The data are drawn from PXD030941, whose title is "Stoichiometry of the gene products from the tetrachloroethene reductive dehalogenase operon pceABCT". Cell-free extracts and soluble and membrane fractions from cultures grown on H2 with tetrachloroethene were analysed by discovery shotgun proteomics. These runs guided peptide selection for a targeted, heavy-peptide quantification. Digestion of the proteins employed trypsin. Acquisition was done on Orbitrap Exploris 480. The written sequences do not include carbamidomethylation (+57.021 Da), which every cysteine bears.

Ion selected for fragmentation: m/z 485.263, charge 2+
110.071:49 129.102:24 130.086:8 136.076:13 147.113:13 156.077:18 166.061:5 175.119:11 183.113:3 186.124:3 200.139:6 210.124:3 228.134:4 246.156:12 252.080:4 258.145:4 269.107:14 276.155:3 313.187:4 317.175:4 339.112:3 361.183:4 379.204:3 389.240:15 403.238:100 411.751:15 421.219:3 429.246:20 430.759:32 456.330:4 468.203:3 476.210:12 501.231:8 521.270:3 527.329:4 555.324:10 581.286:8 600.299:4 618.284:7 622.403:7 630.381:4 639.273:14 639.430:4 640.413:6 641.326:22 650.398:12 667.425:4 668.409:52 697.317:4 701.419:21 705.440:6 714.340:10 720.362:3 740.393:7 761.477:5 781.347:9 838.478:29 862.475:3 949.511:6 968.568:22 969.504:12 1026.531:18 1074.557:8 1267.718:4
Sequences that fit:
1. MHAQILEK (confident, 99%)
Mods: none | Chemical formula: C42H72N12O12S | Theoretical neutral mass: 968.5113 Da | Share of listed intensity explained: 27% | Measured neutral mass: 968.511 Da
Annotated peaks:
110.071: immonium H
129.102: y1-H2O
130.086: y1-NH3
147.113: y1
258.145: y2-H2O
269.107: b2
276.155: y2
313.187: int AQI
389.240: y3
468.203: b4
581.286: b5
630.381: y5
701.419: y6
838.478: y7